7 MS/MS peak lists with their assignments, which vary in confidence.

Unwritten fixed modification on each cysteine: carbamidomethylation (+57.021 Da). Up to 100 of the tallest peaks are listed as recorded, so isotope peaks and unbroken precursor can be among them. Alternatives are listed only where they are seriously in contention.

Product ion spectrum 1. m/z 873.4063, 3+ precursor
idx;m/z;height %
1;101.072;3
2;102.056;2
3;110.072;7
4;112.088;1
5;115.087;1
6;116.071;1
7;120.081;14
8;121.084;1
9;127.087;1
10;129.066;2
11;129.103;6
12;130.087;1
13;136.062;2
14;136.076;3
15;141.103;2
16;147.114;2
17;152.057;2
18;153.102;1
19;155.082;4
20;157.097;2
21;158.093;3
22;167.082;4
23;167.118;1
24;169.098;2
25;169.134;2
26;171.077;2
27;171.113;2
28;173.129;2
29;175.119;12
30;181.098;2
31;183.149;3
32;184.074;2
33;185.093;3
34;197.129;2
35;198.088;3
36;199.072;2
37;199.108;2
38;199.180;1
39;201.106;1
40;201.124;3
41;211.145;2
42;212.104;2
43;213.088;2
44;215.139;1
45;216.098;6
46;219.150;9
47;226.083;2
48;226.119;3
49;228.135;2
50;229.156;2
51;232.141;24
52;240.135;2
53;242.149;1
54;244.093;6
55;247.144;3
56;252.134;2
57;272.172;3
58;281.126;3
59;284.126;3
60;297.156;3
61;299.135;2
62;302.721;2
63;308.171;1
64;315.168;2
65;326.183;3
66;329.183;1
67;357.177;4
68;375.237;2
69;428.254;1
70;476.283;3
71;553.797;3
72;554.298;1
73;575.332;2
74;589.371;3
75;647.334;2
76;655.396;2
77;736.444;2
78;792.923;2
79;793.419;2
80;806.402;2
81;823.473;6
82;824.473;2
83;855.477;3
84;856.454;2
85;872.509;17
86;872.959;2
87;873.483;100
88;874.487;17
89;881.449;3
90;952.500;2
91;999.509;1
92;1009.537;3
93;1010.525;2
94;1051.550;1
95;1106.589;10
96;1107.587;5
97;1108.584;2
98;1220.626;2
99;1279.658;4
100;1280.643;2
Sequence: FVGGDQLGS[Phospho]TGNPSNPGESFLTSIR at M+1 [low] / FVGGDQLGST[Phospho]GNPSNPGESFLTSIR at M+1 [very low] / FVGGDQLGSTGNPS[Phospho]NPGESFLTSIR at M+1 [very low]
Species: Neurospora crassa; Precursor neutral mass: 2617.197 Da (M+1 peak)
Peak identities, assuming the first:
101.072	Imm-Q
102.056	Imm-E
112.088	Imm-R-NH3
120.081	Imm-F
121.084	Imm-F M+1
158.093	y1-NH3
175.119	y1
219.150	a2
247.144	b2
281.126	internal-NPS-H2O
284.126	internal-PGE
299.135	internal-NPS
357.177	internal-DQL
375.237	y3
476.283	y4
553.797	y10^2
554.298	y10^2 M+1
589.371	y5
736.444	y6
823.473	y7
824.473	y7 M+1
952.500	y8
1009.537	y9
1106.589	y10
1107.587	y10 M+1
1108.584	y10 M+2
1220.626	y11

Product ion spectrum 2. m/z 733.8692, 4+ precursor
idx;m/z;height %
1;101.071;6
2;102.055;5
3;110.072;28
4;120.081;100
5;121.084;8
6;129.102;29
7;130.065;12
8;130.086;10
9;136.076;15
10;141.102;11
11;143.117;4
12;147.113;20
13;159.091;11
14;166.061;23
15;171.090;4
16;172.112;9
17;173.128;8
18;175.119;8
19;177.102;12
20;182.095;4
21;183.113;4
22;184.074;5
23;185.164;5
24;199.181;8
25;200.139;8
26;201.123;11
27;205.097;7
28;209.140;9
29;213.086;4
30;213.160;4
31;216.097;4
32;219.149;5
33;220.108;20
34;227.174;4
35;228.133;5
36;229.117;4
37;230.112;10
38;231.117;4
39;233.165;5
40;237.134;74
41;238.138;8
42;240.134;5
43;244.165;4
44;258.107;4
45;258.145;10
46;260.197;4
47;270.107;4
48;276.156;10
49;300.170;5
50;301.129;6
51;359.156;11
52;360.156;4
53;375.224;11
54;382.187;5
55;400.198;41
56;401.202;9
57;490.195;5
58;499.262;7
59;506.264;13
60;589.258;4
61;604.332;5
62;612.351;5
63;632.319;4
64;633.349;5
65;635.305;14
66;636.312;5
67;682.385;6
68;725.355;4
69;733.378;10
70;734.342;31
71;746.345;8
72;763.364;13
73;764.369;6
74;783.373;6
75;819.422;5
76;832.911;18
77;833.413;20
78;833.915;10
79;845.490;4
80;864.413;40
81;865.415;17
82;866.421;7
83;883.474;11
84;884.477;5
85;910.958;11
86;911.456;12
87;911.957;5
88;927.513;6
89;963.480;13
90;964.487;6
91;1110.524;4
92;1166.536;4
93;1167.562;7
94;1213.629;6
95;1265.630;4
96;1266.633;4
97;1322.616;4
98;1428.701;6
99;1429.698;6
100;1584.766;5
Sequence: VHYVLDRPPEGWTGGVGFVTQEMVEK at M+2 [high]
Explained intensity: 73%; Species: Neurospora crassa; Precursor neutral mass: 2931.448 Da (M+2 peak); Order not fixed by the main ion series: V1-H2, D6-R7, P8-G11, T13-G15
Peak identities:
101.071	Imm-Q
102.055	Imm-E
110.072	Imm-H
120.081	Imm-F
121.084	Imm-F M+1
129.102	y1-H2O
130.086	y1-NH3
136.076	Imm-Y
147.113	y1
159.091	Imm-W
173.128	internal-VT-CO
177.102	internal-GF-CO
183.113	internal-VT-H2O
185.164	internal-VL-CO
201.123	internal-VT
205.097	internal-GF
209.140	a2
213.160	internal-VL
216.097	internal-TGG
229.117	internal-LD
230.112	internal-TQ
231.117	internal-MV
237.134	b2
238.138	b2 M+1
258.107	internal-QE
258.145	y2-H2O
276.156	y2
301.129	internal-HY
359.156	internal-TQE
360.156	internal-EMV
375.224	y3
382.187	y6^2
400.198	b3
401.202	b3 M+1
490.195	internal-TQEM
499.262	b4
506.264	y4
612.351	b5
632.319	b11^2
635.305	y5
636.312	y5 M+1
725.355	b12^2
746.345	y6-NH3
763.364	y6
764.369	y6 M+1
832.911	b15^2
833.413	b15^2 M+1
833.915	b15^2 M+2
864.413	y7
865.415	y7 M+1
866.421	y7 M+2
883.474	b7
884.477	b7 M+1
910.958	b17^2
911.456	b17^2 M+1
911.957	b17^2 M+2
963.480	y8
964.487	y8 M+1
1167.562	y10
1266.633	y11

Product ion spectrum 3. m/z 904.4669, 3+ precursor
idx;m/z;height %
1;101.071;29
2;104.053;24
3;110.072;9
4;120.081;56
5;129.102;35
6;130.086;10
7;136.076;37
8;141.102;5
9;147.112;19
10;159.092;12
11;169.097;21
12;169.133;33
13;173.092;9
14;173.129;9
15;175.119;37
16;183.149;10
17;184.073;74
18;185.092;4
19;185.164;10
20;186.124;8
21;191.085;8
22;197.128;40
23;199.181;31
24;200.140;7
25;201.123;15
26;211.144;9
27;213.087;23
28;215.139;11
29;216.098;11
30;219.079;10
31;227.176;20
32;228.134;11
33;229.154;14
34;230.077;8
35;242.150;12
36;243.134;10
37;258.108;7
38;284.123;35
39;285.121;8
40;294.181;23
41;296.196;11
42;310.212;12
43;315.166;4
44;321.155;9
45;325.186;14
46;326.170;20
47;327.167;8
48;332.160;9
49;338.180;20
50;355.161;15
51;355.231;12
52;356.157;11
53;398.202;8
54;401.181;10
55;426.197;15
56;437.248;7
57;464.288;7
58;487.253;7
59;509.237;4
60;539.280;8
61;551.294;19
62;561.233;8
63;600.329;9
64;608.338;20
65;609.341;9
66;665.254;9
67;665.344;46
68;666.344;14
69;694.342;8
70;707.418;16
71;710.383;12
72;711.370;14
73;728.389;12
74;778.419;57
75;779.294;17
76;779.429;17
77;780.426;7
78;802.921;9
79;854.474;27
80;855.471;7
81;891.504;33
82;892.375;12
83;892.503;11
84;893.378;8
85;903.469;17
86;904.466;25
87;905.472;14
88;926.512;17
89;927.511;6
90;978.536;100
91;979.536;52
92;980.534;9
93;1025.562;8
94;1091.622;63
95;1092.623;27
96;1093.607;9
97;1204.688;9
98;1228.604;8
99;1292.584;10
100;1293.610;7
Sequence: LLQSNTAPAYSMDNLLSLLNNVYR at M+1 [fairly high] / LLQSNTAPAYSMDN[Deamidated]LLSLLNNVYR [very low]
Explained intensity: 42%; Species: Neurospora crassa; Precursor neutral mass: 2710.379 Da (M+1 peak); Order not fixed by the main ion series: S4-A7, P8-N14
Peak identities, assuming the first:
101.071	Imm-Q
104.053	Imm-M
136.076	Imm-Y
175.119	y1
199.181	a2
227.176	b2
321.155	y2-NH3
332.160	internal-PAY
338.180	y2
355.231	b3
437.248	y3
539.280	b5-NH3
551.294	y4
665.344	y5
666.344	y5 M+1
710.383	b7-H2O
711.370	b7-NH3
728.389	b7
778.419	y6
779.429	y6 M+1
780.426	y6 M+2
891.504	y7
892.503	y7 M+1
978.536	y8
979.536	y8 M+1
980.534	y8 M+2
1091.622	y9
1092.623	y9 M+1
1204.688	y10

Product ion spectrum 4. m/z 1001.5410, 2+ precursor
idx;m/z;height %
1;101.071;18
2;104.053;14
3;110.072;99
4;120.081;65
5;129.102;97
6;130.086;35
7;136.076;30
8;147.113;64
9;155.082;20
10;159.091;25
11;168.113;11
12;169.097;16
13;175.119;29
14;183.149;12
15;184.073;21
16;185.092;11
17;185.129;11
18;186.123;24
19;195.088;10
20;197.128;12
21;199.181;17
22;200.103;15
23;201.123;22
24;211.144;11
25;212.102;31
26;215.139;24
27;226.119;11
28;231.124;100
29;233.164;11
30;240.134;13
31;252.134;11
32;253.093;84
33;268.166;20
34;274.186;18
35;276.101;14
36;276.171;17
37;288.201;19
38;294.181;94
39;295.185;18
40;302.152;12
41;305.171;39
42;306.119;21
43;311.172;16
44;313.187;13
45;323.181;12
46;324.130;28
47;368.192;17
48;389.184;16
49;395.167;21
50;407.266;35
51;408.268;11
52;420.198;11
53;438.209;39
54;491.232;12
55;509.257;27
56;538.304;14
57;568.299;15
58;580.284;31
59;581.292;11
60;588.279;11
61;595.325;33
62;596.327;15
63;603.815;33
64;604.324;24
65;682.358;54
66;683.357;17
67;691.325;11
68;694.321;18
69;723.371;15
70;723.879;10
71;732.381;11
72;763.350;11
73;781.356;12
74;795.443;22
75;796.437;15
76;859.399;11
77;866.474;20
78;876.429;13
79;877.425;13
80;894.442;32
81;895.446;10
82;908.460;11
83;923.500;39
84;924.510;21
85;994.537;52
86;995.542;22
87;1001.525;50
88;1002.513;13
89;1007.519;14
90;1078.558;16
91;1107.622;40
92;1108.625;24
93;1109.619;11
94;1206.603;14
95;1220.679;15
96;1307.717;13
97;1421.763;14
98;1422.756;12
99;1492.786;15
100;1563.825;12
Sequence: GKHDAANSILAGALSGMLFK at M+1 [high]
Explained intensity: 69%; Species: Neurospora crassa; Precursor neutral mass: 2001.067 Da (M+1 peak); Order not fixed by the main ion series: G1-K2
Peak identities:
104.053	Imm-M
110.072	Imm-H
120.081	Imm-F
129.102	y1-H2O
130.086	y1-NH3
147.113	y1
168.113	b2-H2O
169.097	b2-NH3
185.129	internal-LA
186.123	b2
200.103	internal-AGA
201.123	internal-SI
253.093	internal-HD
276.101	internal-SGM
276.171	y2-H2O
294.181	y2
295.185	y2 M+1
302.152	internal-GML
305.171	b3-H2O
313.187	internal-LAGA
323.181	b3
324.130	internal-HDA
389.184	internal-LSGM
395.167	internal-HDAA
407.266	y3
408.268	y3 M+1
420.198	b4-H2O
438.209	b4
491.232	b5-H2O
538.304	y4
568.299	b12^2
580.284	b6
581.292	b6 M+1
595.325	y5
596.327	y5 M+1
603.815	b13^2
682.358	y6
683.357	y6 M+1
694.321	b7
723.371	b16-H2O^2
723.879	b16-H2O^2 M+1
732.381	b16^2
763.350	b8-H2O
781.356	b8
795.443	y7
866.474	y8
876.429	b9-H2O
877.425	b9-H2O M+1
894.442	b9
895.446	b9 M+1
908.460	y18^2
923.500	y9
924.510	y9 M+1
994.537	y10
995.542	y10 M+1
1007.519	b10
1078.558	b11
1107.622	y11
1108.625	y11 M+1
1109.619	y11 M+2
1206.603	b13
1307.717	y13
1421.763	y14
1422.756	y14 M+1

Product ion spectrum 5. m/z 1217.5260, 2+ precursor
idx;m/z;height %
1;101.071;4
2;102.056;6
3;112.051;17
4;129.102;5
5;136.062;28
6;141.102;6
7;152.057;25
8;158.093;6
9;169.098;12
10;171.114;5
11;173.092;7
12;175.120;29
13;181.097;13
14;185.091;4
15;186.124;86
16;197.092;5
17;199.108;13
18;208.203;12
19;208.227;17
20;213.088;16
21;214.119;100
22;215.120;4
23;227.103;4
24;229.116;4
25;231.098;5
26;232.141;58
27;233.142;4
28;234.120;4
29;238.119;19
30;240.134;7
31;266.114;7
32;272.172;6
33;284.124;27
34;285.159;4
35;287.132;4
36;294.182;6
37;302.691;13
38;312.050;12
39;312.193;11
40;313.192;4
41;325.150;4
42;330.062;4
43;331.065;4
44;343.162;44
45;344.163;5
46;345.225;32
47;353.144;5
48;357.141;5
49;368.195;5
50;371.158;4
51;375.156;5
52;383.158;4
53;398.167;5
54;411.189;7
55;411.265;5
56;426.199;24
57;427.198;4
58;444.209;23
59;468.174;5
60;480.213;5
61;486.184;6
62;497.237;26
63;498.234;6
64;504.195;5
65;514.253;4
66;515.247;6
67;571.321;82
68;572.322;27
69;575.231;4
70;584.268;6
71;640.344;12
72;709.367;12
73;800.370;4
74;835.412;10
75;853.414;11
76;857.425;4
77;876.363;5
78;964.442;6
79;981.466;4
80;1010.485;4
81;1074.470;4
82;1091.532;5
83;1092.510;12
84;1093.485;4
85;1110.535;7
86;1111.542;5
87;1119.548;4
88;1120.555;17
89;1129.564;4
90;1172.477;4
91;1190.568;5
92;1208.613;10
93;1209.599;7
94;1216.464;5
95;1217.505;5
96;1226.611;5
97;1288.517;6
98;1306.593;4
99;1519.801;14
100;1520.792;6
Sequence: NVETASDPTIVQQGS[Phospho]SS[Phospho]PELGR at M+2 [low] / NVETAS[Phospho]DPTIVQQGSSS[Phospho]PELGR at M+2 [very low] / NVETASDPTIVQQGSS[Phospho]S[Phospho]PELGR at M+2 [very low]
Species: Neurospora crassa; Precursor neutral mass: 2433.037 Da (M+2 peak)
Peak identities, assuming the first:
101.071	Imm-Q
102.056	Imm-E
158.093	y1-NH3
171.114	internal-LG
173.092	internal-TA
175.120	y1
181.097	internal-PT-H2O
185.091	internal-DP-CO
186.124	a2
197.092	b2-NH3
199.108	internal-PT
213.088	internal-DP
214.119	b2
215.120	b2 M+1
227.103	internal-PE
231.098	internal-ET
232.141	y2
233.142	y2 M+1
294.182	internal-PTI-H2O
312.193	internal-PTI
325.150	b3-H2O
343.162	b3
344.163	b3 M+1
345.225	y3
371.158	internal-ASDP
426.199	b4-H2O
427.198	b4-H2O M+1
444.209	b4
497.237	b5-H2O
515.247	b5
571.321	y5
572.322	y5 M+1
584.268	b6-H2O
640.344	y6-H3PO4
1010.485	b10-H2O
1110.535	b11-NH3
1111.542	b11-NH3 M+1
1306.593	y12-H3PO4

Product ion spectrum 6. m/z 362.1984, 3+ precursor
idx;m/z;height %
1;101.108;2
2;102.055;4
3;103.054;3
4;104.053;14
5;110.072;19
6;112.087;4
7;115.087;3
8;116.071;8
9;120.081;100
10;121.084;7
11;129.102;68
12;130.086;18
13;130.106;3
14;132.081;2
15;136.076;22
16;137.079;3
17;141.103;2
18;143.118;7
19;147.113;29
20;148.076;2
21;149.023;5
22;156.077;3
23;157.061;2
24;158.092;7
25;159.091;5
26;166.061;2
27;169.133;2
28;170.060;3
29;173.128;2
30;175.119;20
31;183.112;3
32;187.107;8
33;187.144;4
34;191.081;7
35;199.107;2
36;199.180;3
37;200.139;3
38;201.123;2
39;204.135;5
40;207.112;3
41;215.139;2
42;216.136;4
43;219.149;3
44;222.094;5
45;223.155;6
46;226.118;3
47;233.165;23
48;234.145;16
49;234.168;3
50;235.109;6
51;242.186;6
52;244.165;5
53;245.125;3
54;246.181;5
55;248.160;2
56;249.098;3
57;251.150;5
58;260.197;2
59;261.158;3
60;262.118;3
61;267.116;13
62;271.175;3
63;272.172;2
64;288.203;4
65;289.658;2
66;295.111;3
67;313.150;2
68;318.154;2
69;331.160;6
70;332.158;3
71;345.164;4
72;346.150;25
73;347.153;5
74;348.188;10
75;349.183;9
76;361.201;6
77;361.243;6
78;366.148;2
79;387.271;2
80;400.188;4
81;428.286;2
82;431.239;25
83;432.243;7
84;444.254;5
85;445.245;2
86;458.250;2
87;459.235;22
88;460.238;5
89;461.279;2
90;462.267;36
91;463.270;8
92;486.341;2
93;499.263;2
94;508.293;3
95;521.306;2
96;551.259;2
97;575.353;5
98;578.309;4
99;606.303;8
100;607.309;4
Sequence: KAAEYFNIK at M+1 [very low]
Precursor neutral mass: 1083.573 Da (M+1 peak)
Peak identities:
101.108	a1
102.055	Imm-E
120.081	Imm-F
121.084	Imm-F M+1
129.102	y1-H2O
130.086	y1-NH3
130.106	y1-H2O M+1
136.076	Imm-Y
137.079	Imm-Y M+1
147.113	y1
183.112	b2-NH3
200.139	b2
242.186	y2-H2O
260.197	y2
261.158	y4^2
271.175	b3
521.306	y4

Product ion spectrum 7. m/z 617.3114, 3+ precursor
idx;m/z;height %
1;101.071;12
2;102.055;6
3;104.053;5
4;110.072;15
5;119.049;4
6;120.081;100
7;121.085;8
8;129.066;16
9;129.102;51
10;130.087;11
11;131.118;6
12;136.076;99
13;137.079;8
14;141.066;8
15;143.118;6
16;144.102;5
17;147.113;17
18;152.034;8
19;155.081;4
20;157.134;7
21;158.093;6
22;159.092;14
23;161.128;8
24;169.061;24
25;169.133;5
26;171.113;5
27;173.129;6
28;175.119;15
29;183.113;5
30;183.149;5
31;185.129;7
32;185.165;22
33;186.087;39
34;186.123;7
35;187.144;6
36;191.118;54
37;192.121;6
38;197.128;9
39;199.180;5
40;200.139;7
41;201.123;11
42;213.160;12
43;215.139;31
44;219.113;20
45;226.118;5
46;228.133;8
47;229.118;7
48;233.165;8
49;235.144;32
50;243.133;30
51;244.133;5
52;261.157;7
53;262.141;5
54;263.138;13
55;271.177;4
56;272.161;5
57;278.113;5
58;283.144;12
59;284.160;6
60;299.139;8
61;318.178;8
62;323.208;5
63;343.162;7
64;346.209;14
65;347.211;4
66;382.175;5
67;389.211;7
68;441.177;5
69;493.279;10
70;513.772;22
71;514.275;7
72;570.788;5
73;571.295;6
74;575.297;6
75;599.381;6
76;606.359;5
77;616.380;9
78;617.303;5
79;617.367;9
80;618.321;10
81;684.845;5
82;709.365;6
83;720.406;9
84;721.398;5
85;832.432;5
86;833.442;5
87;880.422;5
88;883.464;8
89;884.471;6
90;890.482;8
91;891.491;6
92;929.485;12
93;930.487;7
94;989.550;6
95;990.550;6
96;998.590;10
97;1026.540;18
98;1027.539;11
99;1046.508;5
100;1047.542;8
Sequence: AFYVLDNPPKEWAGNK at M+1 [fairly high] / AFYVLDN[Deamidated]PPKEWAGNK [very low]
Explained intensity: 46%; Species: Neurospora crassa; Precursor neutral mass: 1848.912 Da (M+1 peak); Order not fixed by the main ion series: A1-F2, L5-D6, K10-E11
Peak identities, assuming the first:
102.055	Imm-E
120.081	Imm-F
121.085	Imm-F M+1
129.102	y1-H2O
130.087	y1-NH3
136.076	Imm-Y
137.079	Imm-Y M+1
147.113	y1
159.092	Imm-W
191.118	a2
192.121	a2 M+1
219.113	b2
244.133	y2-NH3
261.157	y2
318.178	y3
323.208	internal-PPK
343.162	internal-LDN
382.175	b3
389.211	y4
513.772	y9^2
514.275	y9^2 M+1
570.788	y10^2
571.295	y10^2 M+1
575.297	y5
684.845	y12^2
709.365	b6
832.432	y7
833.442	y7 M+1
929.485	y8
930.487	y8 M+1
1026.540	y9
1027.539	y9 M+1

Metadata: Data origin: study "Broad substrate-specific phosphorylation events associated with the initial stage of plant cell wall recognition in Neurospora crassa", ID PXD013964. The sample is from Neurospora crassa. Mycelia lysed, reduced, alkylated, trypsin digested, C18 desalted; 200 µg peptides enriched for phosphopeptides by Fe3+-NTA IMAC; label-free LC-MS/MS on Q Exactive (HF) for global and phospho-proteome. Enzyme: trypsin.